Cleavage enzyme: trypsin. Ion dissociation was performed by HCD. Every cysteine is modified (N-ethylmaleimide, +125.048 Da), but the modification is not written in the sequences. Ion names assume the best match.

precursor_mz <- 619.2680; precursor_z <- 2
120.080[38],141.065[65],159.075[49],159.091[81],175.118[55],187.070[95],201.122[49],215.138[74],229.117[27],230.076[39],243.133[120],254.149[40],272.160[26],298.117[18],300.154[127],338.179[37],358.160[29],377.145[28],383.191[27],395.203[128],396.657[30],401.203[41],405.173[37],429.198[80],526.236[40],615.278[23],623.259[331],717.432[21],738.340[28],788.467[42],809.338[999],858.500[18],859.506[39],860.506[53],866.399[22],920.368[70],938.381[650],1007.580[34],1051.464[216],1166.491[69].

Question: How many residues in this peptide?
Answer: Peptide length = 9 residues.

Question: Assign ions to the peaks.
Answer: 159.075: a(2) | 159.091: Imm-W | 175.118: y(1) | 187.070: b(2) | 201.122: int(DL-CO) | 215.138: int(LE-CO) | 229.117: int(DL) | 243.133: int(LE) | 272.160: a(3) | 300.154: b(3) | 338.179: y(2) | 358.160: int(DLE) | 395.203: y(3) | 396.657: y(5)-NH3^2 | 401.203: a(4) | 405.173: y(5)^2 | 429.198: b(4) | 526.236: y(7)^2 | 615.278: b(5) | 623.259: y(4) | 809.338: y(5) | 920.368: y(6)-H2O | 938.381: y(6) | 1051.464: y(7) | 1166.491: y(8)

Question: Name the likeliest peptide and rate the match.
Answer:
1. ADLEWCGYR | 99%

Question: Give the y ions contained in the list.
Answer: y1, y2, y3, y4, y5, y6, y7 and y8.

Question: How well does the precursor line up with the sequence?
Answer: Theoretical m/z 619.2690; mass error -1.5 ppm.